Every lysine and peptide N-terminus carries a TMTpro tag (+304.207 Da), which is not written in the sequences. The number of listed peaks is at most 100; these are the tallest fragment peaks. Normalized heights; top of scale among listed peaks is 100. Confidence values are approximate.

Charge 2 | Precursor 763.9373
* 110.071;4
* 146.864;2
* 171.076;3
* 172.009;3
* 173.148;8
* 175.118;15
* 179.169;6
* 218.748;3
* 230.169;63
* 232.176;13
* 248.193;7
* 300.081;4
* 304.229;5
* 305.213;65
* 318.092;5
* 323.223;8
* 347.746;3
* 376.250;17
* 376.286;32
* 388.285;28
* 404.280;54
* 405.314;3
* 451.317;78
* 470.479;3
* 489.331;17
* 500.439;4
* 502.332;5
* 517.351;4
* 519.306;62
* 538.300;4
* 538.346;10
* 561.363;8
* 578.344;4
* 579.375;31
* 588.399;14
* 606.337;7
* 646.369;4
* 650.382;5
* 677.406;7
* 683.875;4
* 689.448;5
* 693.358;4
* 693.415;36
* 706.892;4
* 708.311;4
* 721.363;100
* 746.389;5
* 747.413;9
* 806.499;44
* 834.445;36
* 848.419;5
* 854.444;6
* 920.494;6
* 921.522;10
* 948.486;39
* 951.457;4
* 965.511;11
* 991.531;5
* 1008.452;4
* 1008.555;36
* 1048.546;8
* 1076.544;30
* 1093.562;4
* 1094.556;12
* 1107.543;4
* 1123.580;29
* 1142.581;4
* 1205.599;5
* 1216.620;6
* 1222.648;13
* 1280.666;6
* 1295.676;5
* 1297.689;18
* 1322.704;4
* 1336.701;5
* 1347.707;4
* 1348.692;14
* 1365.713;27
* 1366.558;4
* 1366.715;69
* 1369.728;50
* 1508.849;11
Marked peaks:
m/z 300.08: int. DSD-H2O
m/z 305.21: intact tag
m/z 318.09: int. DSD
m/z 376.29: a1
m/z 404.28: b1
m/z 451.32: y1
m/z 519.31: b2
m/z 561.36: y2-H2O
m/z 578.34: a3
m/z 579.38: y2
m/z 606.34: b3
m/z 693.42: y3
m/z 721.36: b4
m/z 806.50: y4
m/z 834.45: b5
m/z 920.49: a6
m/z 921.52: y5
m/z 948.49: b6
m/z 991.53: y6-NH3
m/z 1008.56: y6
m/z 1048.55: a7
m/z 1076.54: b7
m/z 1123.58: y7
Sequence: VDSDLNQK (confident, 99%)
PTMs: only the fixed ones; Monoisotopic mass: 1525.8597 Da; Share of listed intensity explained: 55%; Bond coverage: 7 of 7; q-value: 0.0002; Species: Mus musculus

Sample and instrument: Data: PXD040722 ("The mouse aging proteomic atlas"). The origin of the sample is Mus musculus. Sample conditions: strain: C57BL/6J; genotype: wild type; mixed in run: ages 6, 15, 24 and 30 months. The proteins were cleaved with trypsin. Measurements were performed with Orbitrap Fusion Lumos as the instrument.